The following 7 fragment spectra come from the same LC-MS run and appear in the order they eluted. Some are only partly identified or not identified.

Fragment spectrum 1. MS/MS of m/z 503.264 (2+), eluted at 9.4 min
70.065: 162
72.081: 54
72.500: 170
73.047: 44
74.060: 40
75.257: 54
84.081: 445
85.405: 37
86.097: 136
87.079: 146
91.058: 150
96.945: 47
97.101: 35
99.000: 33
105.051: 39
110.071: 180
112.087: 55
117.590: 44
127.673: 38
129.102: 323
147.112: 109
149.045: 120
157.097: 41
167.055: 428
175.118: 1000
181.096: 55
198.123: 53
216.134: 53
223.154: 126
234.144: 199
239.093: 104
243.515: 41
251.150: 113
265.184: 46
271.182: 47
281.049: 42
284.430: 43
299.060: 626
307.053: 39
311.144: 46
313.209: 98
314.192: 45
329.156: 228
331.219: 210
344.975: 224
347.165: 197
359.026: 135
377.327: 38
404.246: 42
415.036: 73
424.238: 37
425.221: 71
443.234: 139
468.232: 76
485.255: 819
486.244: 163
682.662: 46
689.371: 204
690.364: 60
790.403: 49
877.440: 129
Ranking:
1) KAAQEM[+15.9949]RR - low
Ions assigned: y1 175.118; imm. K-NH3 84.081; b6-H2O++ 329.156; y2 331.219; y7 877.440; y2-H2O 313.209; imm. R-NH3 112.087; b3 271.182; y2-NH3 314.192

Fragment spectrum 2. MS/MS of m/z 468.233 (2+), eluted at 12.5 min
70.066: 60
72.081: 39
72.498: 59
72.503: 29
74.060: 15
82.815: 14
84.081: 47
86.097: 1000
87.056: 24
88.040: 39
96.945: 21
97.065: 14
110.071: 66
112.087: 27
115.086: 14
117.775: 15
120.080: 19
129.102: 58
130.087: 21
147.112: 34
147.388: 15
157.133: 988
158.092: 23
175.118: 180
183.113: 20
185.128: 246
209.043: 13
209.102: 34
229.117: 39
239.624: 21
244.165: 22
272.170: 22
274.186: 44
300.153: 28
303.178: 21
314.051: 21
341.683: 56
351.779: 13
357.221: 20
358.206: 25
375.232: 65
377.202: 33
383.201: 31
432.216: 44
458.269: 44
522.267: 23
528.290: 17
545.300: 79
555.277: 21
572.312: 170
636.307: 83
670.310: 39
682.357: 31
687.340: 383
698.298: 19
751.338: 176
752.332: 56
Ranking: not identified

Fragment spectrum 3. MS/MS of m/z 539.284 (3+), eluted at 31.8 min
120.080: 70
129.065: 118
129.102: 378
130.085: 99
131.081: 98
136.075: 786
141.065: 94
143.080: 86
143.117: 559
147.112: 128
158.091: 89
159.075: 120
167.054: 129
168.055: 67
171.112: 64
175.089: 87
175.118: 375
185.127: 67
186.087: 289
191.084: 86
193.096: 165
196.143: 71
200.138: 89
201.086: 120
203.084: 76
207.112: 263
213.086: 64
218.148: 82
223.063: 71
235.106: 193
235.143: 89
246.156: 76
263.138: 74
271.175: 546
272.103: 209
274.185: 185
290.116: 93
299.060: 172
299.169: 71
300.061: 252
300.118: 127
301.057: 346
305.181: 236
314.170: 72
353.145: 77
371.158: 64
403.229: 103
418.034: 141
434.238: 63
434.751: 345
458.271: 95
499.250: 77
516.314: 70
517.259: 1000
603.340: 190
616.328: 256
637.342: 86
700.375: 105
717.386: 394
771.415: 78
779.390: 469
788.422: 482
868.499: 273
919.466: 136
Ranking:
1) YAAELAEPAGGKPVSR - low
Ions assigned: imm. Y 136.075; y1 175.118; y9++ 434.751; int(AGG) 186.087; y9 868.499; a2 207.112; b2 235.106; y4 458.271; y1-NH3 158.091; int(AEL) 314.170

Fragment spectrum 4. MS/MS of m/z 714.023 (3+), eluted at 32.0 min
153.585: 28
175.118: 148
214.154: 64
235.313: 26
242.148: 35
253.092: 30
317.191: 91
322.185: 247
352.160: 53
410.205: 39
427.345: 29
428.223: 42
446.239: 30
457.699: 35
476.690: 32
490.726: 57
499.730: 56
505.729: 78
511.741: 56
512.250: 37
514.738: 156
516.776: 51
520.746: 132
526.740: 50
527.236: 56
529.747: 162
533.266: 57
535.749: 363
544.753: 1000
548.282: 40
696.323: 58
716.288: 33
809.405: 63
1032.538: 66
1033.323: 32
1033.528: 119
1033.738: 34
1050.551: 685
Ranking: no reliable match

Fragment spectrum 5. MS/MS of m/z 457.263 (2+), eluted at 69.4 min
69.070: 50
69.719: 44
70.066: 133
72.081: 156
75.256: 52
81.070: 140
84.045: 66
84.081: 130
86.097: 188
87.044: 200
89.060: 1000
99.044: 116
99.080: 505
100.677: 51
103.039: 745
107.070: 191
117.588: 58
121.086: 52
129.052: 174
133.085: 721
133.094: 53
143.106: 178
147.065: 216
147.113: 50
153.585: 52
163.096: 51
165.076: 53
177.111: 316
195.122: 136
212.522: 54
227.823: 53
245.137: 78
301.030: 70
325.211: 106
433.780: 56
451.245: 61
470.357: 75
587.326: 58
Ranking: unknown

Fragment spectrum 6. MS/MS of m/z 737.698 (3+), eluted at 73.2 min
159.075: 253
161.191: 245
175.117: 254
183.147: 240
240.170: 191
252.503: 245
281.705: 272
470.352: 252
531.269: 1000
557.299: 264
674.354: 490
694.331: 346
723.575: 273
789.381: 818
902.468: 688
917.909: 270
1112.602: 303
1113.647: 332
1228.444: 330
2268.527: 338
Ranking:
1) AGDPTDDATVVGPLIDQTAAQR - low
Ions assigned: y7 789.381; y8 902.468; y6 674.354; y10 1112.602; y1 175.117

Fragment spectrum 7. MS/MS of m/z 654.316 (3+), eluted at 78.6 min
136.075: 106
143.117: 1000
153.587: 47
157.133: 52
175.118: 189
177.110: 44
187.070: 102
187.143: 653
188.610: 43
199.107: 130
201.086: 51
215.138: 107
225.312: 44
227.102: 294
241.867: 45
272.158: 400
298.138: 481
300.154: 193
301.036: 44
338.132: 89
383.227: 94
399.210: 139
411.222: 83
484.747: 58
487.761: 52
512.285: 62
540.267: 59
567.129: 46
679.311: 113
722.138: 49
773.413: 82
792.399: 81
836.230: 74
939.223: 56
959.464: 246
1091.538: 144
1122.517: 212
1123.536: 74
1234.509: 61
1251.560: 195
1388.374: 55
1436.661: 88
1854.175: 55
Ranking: not identified

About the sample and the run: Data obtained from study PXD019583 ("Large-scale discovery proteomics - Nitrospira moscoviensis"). Sampled organism(s): Nitrospira moscoviensis. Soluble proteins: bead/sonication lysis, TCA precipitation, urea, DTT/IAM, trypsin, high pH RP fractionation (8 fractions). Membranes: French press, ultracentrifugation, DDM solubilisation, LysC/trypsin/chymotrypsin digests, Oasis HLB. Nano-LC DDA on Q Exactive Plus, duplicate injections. Protease: trypsin.